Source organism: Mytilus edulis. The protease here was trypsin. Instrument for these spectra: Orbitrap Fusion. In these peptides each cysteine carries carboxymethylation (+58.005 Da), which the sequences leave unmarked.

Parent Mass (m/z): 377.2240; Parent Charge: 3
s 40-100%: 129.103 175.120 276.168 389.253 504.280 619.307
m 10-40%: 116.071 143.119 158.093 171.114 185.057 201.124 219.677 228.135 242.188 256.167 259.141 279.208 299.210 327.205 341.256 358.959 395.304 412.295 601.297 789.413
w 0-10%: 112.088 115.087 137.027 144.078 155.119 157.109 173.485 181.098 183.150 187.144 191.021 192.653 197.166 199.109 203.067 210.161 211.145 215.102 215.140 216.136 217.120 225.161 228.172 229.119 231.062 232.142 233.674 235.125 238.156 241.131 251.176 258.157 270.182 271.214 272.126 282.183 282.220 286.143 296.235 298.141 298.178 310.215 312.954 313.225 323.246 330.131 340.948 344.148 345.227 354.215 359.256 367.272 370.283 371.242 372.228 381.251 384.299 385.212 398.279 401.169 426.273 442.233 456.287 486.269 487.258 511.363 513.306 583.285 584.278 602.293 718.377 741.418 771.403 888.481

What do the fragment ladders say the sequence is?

The precursor at m/z 377.2240, charge 3+, has a neutral mass of 1128.650 Da.

y-ion ladder, read starting at the C-terminus, from H2O plus a proton (19.018):
y1 175.120: +156.102 = R
y2 276.168: +101.048 = T
y3 389.253: +113.085 = L/I
y4 504.280: +115.027 = D
y5 619.307: +115.027 = D
y6 718.377: +99.070 = V
y7 789.413: +71.036 = A
y8 888.481: +99.068 = V
From: last y ion; to: whole peptide (MH+); difference: 241.18 = a gap, perhaps K + L/I

b series, reading in from the N-terminus, initial value a proton (1.007):
b2 242.188: +241.181 = a gap, perhaps K + L/I
b3 341.256: +99.068 = V
b4 412.295: +71.039 = A
b5 511.363: +99.068 = V
b7 741.418: +230.055 = perhaps D + D
Mass difference, last b ion to MH+ minus H2O: 370.23 = an open gap

Partial sequence: [gap 241.181]VAVDDLTR. L is written for L/I.

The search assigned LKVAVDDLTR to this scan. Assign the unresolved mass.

241.181 = LK (calculated 241.179)
Total: 1128.650 Da calculated, 1128.650 Da from the precursor.

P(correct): 0.99
Ion assignments:
175.120	y1
276.168	y2
389.253	y3
504.280	y4
619.307	y5
718.377	y6
789.413	y7
888.481	y8
242.188	b2
341.256	b3
412.295	b4
511.363	b5
741.418	b7
157.109	y1-H2O
158.093	y1-NH3
258.157	y2-H2O
259.141	y2-NH3
371.242	y3-H2O
372.228	y3-NH3
486.269	y4-H2O
487.258	y4-NH3
601.297	y5-H2O
771.403	y7-H2O
225.161	b2-NH3
323.246	b3-H2O
384.299	a4
143.119	VA-CO internal
171.114	VA internal
187.144	LT-CO internal
201.124	DL-CO internal
203.067	DD-CO internal
215.102	VD internal
215.140	LT internal
228.172	KV internal
229.119	DL internal
231.062	DD internal
270.182	VAV internal
286.143	AVD internal
299.210	KVA internal
330.131	VDD internal
344.148	DDL internal
385.212	VAVD internal
398.279	KVAV internal
401.169	AVDD internal
112.088	R-NH3 immonium